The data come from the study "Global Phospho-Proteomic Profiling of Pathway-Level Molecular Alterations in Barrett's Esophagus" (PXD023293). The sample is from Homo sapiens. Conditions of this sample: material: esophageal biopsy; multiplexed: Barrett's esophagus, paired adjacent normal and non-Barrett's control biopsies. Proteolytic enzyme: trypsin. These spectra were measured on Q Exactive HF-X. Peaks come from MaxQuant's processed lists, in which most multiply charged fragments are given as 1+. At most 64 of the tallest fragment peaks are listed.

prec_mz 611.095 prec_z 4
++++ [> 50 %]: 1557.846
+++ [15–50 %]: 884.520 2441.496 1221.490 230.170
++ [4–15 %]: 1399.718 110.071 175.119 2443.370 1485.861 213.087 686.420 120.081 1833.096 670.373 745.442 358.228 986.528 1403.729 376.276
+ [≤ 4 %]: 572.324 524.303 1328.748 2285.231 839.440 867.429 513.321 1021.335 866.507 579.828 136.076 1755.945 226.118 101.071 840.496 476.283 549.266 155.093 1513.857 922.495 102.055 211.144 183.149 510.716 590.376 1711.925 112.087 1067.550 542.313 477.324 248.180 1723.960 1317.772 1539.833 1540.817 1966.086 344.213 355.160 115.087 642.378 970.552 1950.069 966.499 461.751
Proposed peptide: [TMT6plex]-NLDREMK[TMT6plex]PDPTPLLTSR
Conf.: very likely, 90%
Other possibilities: none found
Mods: a TMT 6/10/11-plex tag on the N-terminus and a TMT 6/10/11-plex tag on K7; Molecular formula: C100[13C]8H183N27[15N]2O32S; Matched intensity: 50%; Protein: Activating signal cointegrator 1 complex subunit 2 (ASCC2, Q9H1I8); Residues: 520-536; Protein's organism: Homo sapiens; Precursor neutral mass: 2440.351 Da
Peak annotations: 1557.846 (b(9)); 884.520 (y(8)); 230.170 (whole tag); 175.119 (y(1)); 213.087 (internal PD); 686.420 (y(6)); 572.324 (b(3)); 1328.748 (b(7)-17); 866.507 (y(8)-18); 1755.945 (b(11)); 476.283 (y(4)); 102.055 (imm. E); 211.144 (internal PL); 183.149 (internal PL-28); 112.087 (imm. R-17); 1539.833 (b(9)-18); 1540.817 (b(9)-17); 1966.086 (b(13)); 344.213 (b(1))